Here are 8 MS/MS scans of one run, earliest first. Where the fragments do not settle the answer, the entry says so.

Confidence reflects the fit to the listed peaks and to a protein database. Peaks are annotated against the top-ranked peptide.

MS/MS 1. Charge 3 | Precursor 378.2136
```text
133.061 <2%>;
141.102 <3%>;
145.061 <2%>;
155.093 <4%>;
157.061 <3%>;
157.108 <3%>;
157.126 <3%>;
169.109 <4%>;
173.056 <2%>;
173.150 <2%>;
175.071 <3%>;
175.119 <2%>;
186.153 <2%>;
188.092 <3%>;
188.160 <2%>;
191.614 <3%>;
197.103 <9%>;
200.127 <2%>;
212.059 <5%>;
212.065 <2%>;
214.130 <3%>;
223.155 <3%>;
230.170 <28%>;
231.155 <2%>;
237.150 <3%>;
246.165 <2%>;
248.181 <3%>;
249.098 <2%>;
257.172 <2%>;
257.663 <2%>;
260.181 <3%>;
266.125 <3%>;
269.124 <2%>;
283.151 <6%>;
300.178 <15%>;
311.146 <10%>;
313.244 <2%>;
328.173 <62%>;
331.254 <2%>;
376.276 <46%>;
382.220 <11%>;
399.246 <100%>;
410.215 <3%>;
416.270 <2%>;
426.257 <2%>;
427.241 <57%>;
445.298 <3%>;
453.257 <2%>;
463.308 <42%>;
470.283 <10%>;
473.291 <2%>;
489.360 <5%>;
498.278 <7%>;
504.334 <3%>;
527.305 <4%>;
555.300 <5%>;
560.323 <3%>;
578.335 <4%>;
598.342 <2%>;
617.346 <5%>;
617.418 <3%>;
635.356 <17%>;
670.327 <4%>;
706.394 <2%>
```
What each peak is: 376.276 = y1 +K[+229.1629] | 463.308 = y2 +S | 578.335 = y3 +D | 635.356 = y4 +G | 706.394 = y5 +A | 214.130 = b2 +RG | 328.173 = b3 +N | 427.241 = b4 +V | 498.278 = b5 +A | 555.300 = b6 +G | 670.327 = b7 +D | 445.298 = y2-H2O | 223.155 = y2-H2O++ | 560.323 = y3-H2O | 617.346 = y4-H2O | 197.103 = b2-NH3 | 311.146 = b3-NH3 | 410.215 = b4-NH3 | 300.178 = a3 | 399.246 = a4 | 470.283 = a5 | 527.305 = a6 | 145.061 = internal GD-CO | 173.056 = internal GD | 230.170 = cleaved tag
Best hit: RGNVAGDSK[+229.1629]
Assignment confidence: 99%
Alternative assignments: n/a
Calculated monoisotopic mass: 1131.6199 Da
Backbone bonds with an ion: 7 of 8
Observed mass: 1131.619 Da

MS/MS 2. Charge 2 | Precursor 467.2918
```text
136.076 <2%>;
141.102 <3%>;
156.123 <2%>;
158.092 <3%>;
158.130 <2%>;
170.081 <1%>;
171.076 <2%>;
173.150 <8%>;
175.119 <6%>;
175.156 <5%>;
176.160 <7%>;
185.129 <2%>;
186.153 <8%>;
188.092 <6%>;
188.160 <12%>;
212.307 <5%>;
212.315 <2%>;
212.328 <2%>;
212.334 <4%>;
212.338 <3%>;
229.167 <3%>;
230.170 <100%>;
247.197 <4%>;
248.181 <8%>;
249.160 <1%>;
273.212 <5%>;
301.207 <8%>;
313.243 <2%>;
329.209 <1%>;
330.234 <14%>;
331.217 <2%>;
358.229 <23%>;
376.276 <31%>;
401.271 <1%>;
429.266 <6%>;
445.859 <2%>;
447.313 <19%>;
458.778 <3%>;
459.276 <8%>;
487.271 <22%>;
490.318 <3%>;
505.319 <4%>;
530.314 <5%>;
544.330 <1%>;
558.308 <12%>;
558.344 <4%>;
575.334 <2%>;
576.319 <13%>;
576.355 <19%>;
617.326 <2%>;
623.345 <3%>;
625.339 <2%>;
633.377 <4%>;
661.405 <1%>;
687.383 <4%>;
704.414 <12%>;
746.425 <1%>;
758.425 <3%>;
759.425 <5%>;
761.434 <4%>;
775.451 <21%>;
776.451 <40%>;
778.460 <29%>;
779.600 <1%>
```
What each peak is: 175.119 = y1 +R | 544.330 = y5 | 459.276 = b3 +[+229.1629]-SAA | 530.314 = b4 +A | 158.092 = y1-NH3 | 230.170 = cleaved tag
Best hit: [+229.1629]-SAAARAR with an M+2 precursor
Assignment confidence: 55%
Alternative assignments: n/a
Observed mass: 932.569 Da (M+2 peak)

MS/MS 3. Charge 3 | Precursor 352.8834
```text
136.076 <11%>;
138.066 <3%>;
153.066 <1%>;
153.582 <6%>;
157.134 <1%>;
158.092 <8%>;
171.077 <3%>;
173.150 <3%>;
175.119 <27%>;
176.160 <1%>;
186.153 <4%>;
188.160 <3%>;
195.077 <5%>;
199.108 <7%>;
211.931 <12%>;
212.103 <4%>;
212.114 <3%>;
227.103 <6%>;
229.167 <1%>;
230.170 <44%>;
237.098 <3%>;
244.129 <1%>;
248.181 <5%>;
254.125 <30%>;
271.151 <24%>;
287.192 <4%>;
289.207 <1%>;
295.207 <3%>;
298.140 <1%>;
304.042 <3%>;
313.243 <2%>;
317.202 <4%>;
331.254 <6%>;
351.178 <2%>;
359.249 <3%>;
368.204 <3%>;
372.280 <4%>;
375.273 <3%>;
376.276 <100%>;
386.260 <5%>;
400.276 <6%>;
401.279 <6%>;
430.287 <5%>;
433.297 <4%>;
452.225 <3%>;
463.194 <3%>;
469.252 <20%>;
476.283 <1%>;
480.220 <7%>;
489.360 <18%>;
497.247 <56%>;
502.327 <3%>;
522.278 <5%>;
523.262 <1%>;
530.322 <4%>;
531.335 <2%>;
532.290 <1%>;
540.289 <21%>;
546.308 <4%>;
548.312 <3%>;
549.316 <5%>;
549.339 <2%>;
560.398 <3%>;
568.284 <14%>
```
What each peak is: 376.276 = y1 +K[+229.1629] | 489.360 = y2 +L | 560.398 = y3 +A | 271.151 = b2 +NR | 368.204 = b3 +P | 497.247 = b4 +E | 568.284 = b5 +A | 359.249 = y1-NH3 | 254.125 = b2-NH3 | 351.178 = b3-NH3 | 480.220 = b4-NH3 | 469.252 = a4 | 540.289 = a5 | 199.108 = internal PE-CO | 227.103 = internal PE | 298.140 = internal PEA | 230.170 = cleaved tag
Best hit: NRPEALK[+229.1629]
Assignment confidence: 98%
Alternative assignments: n/a
Calculated monoisotopic mass: 1055.6290 Da
Backbone bonds with an ion: 5 of 6
Observed mass: 1055.628 Da

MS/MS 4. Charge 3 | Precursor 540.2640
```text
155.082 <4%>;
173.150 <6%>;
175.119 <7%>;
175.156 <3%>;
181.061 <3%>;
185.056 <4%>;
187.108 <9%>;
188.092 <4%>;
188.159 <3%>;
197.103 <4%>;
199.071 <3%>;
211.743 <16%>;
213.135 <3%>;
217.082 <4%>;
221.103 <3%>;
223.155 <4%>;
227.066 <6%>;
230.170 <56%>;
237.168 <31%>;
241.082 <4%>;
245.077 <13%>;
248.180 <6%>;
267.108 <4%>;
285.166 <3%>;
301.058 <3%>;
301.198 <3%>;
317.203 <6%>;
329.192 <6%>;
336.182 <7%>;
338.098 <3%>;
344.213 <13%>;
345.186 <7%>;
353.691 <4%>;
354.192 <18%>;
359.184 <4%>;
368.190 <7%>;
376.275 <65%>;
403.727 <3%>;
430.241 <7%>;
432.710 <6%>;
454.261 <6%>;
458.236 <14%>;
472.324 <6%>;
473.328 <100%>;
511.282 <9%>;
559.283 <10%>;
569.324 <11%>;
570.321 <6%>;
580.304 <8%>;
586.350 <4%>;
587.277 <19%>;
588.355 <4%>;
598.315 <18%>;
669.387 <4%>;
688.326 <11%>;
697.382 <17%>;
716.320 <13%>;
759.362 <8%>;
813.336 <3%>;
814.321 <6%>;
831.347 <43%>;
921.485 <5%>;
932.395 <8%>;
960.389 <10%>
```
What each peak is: 376.275 = y1 +K[+229.1629] | 473.328 = y2 +P | 237.168 = y2++ | 588.355 = y3 +D | 329.192 = b3 +RTA | 458.236 = b4 +E | 587.277 = b5 +E | 716.320 = b6 +E | 831.347 = b7 +D | 960.389 = b8 +E | 813.336 = b7-H2O | 814.321 = b7-NH3 | 301.198 = a3 | 430.241 = a4 | 559.283 = a5 | 688.326 = a6 | 932.395 = a8 | 217.082 = internal ED-CO | 227.066 = internal ED-H2O | 245.077 = internal ED | 230.170 = cleaved tag
Best hit: RTAEEEDEADPK[+229.1629]
Assignment confidence: 99%
Alternative assignments: n/a
Calculated monoisotopic mass: 1617.7685 Da
Backbone bonds with an ion: 9 of 11
Observed mass: 1617.770 Da

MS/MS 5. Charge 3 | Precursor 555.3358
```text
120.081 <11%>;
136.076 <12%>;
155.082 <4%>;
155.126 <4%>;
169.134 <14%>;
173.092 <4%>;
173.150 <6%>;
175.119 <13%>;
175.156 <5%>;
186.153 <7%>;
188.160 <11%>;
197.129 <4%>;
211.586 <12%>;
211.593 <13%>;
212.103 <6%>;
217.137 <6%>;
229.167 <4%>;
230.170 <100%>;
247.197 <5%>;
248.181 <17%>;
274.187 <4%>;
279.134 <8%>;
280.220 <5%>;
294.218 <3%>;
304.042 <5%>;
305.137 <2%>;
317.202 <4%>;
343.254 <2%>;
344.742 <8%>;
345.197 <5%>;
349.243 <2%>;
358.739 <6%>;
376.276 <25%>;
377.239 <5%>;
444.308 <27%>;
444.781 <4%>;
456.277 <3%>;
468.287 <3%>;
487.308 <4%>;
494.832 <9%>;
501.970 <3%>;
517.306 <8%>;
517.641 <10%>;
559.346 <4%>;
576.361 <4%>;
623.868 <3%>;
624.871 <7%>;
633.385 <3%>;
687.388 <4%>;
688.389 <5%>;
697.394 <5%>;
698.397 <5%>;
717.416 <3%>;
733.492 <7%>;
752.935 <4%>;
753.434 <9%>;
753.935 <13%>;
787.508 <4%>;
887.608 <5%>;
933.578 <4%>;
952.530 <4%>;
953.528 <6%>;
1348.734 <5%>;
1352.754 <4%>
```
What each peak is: nothing assigned
Best hit: no peptide assigned
Observed mass: 1662.986 Da

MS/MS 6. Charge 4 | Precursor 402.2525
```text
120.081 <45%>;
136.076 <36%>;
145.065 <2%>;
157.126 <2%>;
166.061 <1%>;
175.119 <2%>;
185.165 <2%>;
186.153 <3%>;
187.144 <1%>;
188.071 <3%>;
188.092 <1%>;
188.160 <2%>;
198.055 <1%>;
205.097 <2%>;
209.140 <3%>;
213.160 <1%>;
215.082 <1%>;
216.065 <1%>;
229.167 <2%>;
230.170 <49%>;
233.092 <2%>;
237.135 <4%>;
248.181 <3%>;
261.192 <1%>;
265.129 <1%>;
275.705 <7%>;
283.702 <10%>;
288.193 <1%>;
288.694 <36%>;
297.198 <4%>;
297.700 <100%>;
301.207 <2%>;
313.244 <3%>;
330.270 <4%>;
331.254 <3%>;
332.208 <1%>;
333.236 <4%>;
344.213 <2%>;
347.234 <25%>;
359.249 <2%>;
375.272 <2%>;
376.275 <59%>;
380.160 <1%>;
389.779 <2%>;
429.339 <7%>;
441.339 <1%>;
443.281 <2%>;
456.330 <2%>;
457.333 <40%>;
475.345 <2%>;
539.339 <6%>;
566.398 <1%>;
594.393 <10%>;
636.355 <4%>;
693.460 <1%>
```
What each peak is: 376.275 = y1 +K[+229.1629] | 539.339 = y2 +Y | 457.333 = b2 +K[+229.1629]V | 594.393 = b3 +H | 297.700 = b3++ | 693.460 = b4 +V | 347.234 = b4++ | 359.249 = y1-NH3 | 636.355 = y3-NH3 | 288.694 = b3-H2O++ | 330.270 = a1 | 429.339 = a2 | 566.398 = a3 | 185.165 = internal VI-CO | 209.140 = internal VH-CO | 213.160 = internal VI | 237.135 = internal VH | 120.081 = immonium F | 136.076 = immonium Y | 230.170 = cleaved tag
Best hit: K[+229.1629]VHVIFNYK[+229.1629]
Assignment confidence: 55%
Alternative assignments: [+229.1629]-KVHVIFNYK[+229.1629] [20%]
The fragments leave the site open.
Observed mass: 1604.981 Da

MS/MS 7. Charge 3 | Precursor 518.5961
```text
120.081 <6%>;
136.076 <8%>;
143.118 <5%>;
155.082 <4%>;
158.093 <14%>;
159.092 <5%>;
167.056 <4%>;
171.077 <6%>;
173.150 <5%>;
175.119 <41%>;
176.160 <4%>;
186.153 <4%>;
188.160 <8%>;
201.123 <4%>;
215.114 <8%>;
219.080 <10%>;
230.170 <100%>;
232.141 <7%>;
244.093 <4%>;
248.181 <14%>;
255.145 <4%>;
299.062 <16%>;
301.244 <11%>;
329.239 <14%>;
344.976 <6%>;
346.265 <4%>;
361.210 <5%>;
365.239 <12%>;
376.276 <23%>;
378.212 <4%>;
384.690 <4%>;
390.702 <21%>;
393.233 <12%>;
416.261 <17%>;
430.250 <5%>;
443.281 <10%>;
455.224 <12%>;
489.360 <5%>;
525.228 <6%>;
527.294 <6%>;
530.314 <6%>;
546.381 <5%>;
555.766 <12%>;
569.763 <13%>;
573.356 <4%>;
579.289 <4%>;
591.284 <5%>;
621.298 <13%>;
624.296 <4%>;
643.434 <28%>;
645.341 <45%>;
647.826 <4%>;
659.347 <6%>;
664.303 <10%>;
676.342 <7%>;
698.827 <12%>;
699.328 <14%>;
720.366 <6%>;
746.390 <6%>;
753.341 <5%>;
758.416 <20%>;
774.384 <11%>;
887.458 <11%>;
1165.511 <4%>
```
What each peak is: nothing assigned
Best hit: unidentified
Observed mass: 1552.766 Da

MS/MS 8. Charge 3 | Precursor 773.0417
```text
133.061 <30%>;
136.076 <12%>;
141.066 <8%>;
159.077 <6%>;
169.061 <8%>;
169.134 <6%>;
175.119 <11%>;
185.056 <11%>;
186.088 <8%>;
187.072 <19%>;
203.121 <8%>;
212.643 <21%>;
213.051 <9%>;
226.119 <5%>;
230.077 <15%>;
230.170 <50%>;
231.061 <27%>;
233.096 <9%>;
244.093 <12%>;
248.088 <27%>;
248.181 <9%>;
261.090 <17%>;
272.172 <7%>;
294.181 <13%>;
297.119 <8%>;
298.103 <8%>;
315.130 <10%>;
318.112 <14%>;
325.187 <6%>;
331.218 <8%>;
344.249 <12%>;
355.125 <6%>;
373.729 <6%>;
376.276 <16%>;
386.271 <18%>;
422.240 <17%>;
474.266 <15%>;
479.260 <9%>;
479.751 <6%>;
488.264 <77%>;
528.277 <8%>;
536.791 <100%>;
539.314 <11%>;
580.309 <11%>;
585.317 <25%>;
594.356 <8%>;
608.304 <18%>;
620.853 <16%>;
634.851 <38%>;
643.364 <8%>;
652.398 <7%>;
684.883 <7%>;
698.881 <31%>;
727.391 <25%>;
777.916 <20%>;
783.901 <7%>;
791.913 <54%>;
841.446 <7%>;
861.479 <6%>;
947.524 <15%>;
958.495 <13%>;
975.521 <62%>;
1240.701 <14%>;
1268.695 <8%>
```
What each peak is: 133.061 = y1 +N | 248.088 = y2 +D | 386.271 = b1 +[+229.1629]-R | 861.479 = b5 | 975.521 = b6 +N | 488.264 = b6++ | 536.791 = b7++ +P | 585.317 = b8++ +P | 1268.695 = b9 +V | 634.851 = b9++ | 698.881 = b10++ +Q | 727.391 = b11++ +G | 791.913 = b12++ +E | 841.446 = b13++ +V | 230.077 = y2-H2O | 231.061 = y2-NH3 | 594.356 = b3-NH3 | 422.240 = b5-H2O++ | 958.495 = b6-NH3 | 479.260 = b6-H2O++ | 479.751 = b6-NH3++ | 528.277 = b7-NH3++ | 947.524 = a6 | 1240.701 = a9 | 159.077 = internal GE-CO | 169.061 = internal GE-H2O | 186.088 = internal QG | 187.072 = internal GE | 226.119 = internal PQ | 233.096 = internal ME-CO | 244.093 = internal GAD | 261.090 = internal ME | 294.181 = internal PPV | 297.119 = internal QGE-H2O | 315.130 = internal QGE | 318.112 = internal MEG | 325.187 = internal PVQ | 608.304 = internal PPVQGE | 136.076 = immonium Y | 230.170 = cleaved tag
Best hit: [+229.1629]-RPQYSNPPVQGEVMEGADN
Assignment confidence: 99%
Alternative assignments: n/a
Calculated monoisotopic mass: 2316.1007 Da
Backbone bonds with an ion: 12 of 18
Observed mass: 2316.103 Da

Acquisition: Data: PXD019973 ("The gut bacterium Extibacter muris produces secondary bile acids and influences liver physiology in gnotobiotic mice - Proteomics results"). organism=Mus musculus. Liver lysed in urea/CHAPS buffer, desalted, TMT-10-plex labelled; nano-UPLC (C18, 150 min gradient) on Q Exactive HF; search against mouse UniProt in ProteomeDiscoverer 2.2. Experimental condition: material: liver. The peptides come from proteins digested with trypsin. Acquisition instrument: Q Exactive HF.